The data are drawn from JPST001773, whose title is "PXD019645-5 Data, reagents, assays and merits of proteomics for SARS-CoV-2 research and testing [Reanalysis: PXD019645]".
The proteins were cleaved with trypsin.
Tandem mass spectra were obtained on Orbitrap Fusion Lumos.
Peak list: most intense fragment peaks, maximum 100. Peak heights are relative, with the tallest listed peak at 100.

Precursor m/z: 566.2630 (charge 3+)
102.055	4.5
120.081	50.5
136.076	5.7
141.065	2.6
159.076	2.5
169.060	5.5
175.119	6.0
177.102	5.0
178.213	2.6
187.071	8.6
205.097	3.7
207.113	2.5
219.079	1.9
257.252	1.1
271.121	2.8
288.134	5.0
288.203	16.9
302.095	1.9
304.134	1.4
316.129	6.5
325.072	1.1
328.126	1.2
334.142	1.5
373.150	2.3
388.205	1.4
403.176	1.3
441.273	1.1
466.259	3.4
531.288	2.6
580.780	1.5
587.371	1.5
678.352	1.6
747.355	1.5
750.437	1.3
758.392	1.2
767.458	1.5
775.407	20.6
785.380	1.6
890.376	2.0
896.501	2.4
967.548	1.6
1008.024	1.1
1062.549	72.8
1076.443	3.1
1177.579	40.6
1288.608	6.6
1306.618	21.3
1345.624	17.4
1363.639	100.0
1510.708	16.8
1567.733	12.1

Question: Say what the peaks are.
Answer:
102.055	a1
120.081	immonium F
159.076	a2
169.060	b2-18
175.119	y1
177.102	int. GF-28
187.071	b2
205.097	int. GF
288.203	y2
302.095	int. GED
316.129	b3-18
334.142	b3
373.150	b4-18
388.205	y6(2+)
403.176	int. DMR
466.259	y7(2+)
531.288	y4
580.780	y9-17(2+)
678.352	y5
775.407	y6
1062.549	y8
1177.579	y9
1288.608	y10-18
1306.618	y10
1345.624	y11-18
1363.639	y11
1510.708	y12
1567.733	y13

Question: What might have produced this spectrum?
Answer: EGFGEDMRPFNELR (99%)

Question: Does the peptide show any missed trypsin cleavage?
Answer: None present.